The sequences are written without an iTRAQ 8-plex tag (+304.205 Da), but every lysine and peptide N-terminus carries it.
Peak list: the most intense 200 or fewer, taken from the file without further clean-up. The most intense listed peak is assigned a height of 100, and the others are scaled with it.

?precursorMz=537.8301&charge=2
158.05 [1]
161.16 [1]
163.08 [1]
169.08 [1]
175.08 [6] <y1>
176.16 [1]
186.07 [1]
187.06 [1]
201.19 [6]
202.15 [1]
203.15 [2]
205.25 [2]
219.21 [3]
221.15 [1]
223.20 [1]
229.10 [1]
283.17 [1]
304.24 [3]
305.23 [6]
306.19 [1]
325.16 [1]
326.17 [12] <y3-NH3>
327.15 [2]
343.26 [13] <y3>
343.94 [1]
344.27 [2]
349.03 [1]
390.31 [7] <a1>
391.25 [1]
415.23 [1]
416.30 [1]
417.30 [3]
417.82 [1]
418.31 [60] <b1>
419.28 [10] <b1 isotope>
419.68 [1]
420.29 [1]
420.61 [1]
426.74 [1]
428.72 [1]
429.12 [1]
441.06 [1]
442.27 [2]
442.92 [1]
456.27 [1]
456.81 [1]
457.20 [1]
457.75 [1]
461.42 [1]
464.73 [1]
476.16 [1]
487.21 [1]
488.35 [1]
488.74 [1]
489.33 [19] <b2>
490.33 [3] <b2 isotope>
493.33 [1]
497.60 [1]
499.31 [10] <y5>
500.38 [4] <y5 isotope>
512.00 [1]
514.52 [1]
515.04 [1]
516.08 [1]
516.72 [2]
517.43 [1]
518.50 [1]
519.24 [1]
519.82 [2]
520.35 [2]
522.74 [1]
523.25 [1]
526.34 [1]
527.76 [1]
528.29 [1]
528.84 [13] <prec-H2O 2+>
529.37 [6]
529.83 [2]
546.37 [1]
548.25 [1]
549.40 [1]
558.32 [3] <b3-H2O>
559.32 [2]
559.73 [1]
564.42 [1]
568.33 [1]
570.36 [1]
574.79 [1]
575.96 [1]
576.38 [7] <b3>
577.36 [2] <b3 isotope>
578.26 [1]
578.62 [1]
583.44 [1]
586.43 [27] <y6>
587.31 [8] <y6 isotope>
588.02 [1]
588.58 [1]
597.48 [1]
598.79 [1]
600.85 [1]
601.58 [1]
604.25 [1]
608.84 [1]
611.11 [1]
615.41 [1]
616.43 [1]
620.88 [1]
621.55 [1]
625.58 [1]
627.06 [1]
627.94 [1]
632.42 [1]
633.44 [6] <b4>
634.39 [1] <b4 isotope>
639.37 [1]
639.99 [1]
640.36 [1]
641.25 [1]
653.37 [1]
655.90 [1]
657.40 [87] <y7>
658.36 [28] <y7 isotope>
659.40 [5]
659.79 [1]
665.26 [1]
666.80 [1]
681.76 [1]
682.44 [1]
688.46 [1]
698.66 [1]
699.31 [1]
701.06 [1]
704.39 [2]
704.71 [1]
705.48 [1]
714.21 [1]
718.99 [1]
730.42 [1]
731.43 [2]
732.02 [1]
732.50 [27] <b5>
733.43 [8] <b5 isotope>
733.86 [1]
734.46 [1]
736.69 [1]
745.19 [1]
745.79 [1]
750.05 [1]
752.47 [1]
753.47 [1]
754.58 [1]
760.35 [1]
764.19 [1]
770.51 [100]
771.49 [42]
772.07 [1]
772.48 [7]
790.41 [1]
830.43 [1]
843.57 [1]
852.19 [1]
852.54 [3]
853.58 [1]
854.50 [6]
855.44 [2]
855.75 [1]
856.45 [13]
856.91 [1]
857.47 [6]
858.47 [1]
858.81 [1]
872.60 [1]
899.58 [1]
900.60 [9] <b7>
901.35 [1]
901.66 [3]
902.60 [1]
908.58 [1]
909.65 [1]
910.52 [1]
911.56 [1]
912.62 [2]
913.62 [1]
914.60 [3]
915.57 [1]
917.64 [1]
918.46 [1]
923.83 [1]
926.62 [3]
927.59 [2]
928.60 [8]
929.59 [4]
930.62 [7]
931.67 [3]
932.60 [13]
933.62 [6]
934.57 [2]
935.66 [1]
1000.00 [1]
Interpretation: LASGVPAR
Probability correct: 99%
Alternative assignments: none close
Modified residues: only the fixed ones | Monoisotopic mass: 1073.6500 Da | Mass error: -4.0 ppm | Precursor neutral mass: 1073.646 Da

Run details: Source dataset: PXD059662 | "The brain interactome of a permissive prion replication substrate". organism=Mus musculus. The enzyme used for digestion was trypsin. Fragmentation was carried out by CID, with Orbitrap Fusion as the instrument. MS2 resolution: low (0.5 m/z tolerance).